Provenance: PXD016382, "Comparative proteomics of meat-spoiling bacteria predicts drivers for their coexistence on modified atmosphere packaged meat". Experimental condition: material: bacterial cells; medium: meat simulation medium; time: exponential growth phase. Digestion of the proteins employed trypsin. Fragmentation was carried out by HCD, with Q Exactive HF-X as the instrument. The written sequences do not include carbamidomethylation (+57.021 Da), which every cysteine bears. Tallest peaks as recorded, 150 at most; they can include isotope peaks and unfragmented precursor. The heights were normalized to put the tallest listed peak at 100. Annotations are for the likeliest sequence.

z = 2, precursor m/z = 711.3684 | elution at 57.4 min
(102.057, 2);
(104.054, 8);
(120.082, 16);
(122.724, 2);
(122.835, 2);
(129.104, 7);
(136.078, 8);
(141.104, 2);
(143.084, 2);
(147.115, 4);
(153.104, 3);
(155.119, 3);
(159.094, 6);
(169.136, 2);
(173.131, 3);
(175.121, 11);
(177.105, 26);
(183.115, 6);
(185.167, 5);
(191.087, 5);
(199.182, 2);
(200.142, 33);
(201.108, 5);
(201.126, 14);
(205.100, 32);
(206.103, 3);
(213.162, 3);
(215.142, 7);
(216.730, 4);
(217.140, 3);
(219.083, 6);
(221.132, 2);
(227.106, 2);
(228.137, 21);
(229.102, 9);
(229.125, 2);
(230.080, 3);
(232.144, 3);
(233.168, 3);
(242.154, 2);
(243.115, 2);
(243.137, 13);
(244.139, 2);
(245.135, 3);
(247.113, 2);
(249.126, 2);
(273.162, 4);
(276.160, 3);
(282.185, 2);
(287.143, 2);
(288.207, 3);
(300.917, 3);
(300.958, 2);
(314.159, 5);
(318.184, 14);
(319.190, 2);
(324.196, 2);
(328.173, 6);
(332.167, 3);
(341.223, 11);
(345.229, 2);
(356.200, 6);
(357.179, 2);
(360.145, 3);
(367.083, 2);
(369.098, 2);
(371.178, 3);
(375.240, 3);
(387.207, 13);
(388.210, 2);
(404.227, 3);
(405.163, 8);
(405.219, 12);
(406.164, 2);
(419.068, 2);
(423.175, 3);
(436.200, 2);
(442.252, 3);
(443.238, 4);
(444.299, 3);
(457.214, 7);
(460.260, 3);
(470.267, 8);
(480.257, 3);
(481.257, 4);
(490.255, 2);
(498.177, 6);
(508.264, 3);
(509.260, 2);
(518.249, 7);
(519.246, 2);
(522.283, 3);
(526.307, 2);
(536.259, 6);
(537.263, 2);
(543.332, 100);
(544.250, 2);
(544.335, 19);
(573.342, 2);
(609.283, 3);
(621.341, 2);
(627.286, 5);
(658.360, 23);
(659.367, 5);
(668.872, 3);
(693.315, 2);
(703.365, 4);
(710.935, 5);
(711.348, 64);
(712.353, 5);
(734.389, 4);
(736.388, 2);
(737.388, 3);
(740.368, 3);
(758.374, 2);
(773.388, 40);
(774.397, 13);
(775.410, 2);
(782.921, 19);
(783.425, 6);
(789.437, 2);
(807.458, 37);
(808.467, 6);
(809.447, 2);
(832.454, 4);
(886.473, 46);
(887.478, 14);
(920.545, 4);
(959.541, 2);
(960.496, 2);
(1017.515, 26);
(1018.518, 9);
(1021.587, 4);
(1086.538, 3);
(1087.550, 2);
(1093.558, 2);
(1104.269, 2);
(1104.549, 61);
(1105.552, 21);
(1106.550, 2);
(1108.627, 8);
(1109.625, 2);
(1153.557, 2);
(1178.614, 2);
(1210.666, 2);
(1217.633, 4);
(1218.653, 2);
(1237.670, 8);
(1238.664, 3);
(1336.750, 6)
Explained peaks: [(175.121, "y1 +R"), (288.207, "y2 +I"), (375.240, "y3 +S"), (543.332, "y5 +PA"), (658.360, "y6 +D"), (773.388, "y7 +D"), (886.473, "y8 +L"), (1017.515, "y9 +M"), (509.260, "y9++"), (1104.549, "y10 +S"), (1217.633, "y11 +I"), (205.100, "b2 +GF"), (318.184, "b3 +I"), (405.219, "b4 +S"), (536.259, "b5 +M"), (526.307, "y5-NH3"), (1086.538, "y10-H2O"), (387.207, "b4-H2O"), (518.249, "b5-H2O"), (177.105, "a2"), (508.264, "a5"), (173.131, "IS-CO internal"), (183.115, "IS-H2O internal"), (191.087, "SM-CO internal"), (201.126, "IS internal"), (217.140, "ML-CO internal"), (219.083, "SM internal"), (245.135, "ML internal"), (314.159, "ISM-H2O internal"), (332.167, "ISM internal"), (104.054, "immonium M"), (120.082, "immonium F"), (206.103, "b2 iso1"), (319.190, "b3 iso1"), (388.210, "b4-H2O iso1"), (537.263, "b5 iso1"), (544.335, "y5 iso1"), (659.367, "y6 iso1"), (774.397, "y7 iso1"), (887.478, "y8 iso1"), (1018.518, "y9 iso1"), (1087.550, "y10-H2O iso1"), (1105.552, "y10 iso1"), (1106.550, "y10 iso2")]
Suggested sequence: GFISMLDDPASIR
Confidence in the match: almost certain, 99%
Close rivals: none
Calculated mass: 1420.7021 Da
Precursor error: +14.2 ppm
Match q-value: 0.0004
From protein: Tryptophan--tRNA ligase (trpS, A0AAW9K864)
Residues: 207-219
Protein's organism: Carnobacterium maltaromaticum
Observed mass: 1420.722 Da
Stretches of unproven order: G1-F2, P9-A10
Another precursor seems to contribute: NLIEVPMVESTIPHEVIGR/3 at m/z 711.73, with b2 228.137, y2 232.144, b3 341.223, y3 345.229, y4 444.299, b4 470.267, y5 573.342, y7 807.458, y8 920.545, y9 1021.587, y10 1108.627, y11 1237.670